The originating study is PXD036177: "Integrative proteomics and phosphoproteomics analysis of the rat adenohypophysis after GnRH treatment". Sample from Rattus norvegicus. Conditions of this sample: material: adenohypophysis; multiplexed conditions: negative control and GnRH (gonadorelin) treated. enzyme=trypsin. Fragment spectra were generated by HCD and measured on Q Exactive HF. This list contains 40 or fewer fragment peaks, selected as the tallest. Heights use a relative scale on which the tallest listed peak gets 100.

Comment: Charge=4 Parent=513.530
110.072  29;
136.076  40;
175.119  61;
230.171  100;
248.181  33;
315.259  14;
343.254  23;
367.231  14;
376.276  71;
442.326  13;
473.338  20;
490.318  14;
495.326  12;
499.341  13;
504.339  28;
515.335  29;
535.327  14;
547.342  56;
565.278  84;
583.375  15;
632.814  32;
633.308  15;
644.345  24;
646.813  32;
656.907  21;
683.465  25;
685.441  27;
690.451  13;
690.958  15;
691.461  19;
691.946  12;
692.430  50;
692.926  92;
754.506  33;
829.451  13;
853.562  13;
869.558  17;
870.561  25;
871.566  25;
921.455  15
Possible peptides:
* (tmt)-VFESHGQDYLVGNK(tmt) 0.90
Formula: C87[13C]8H145N21[15N]2O27
Calculated monoisotopic mass: 2050.0889 Da
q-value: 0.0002
Protein match: Glutathione S-transferase A6 (Gsta6, Q6AXY0)
Measured neutral mass: 2050.091 Da
Order not shown by the fragments: V1-H5, G6-D8, L10-V11
Fragment assignments:
376.276	y1
490.318	y2
547.342	y3
829.451	b5
565.278	b8^2+
646.813	b9^2+
110.072	imm H
136.076	imm Y
230.171	whole tag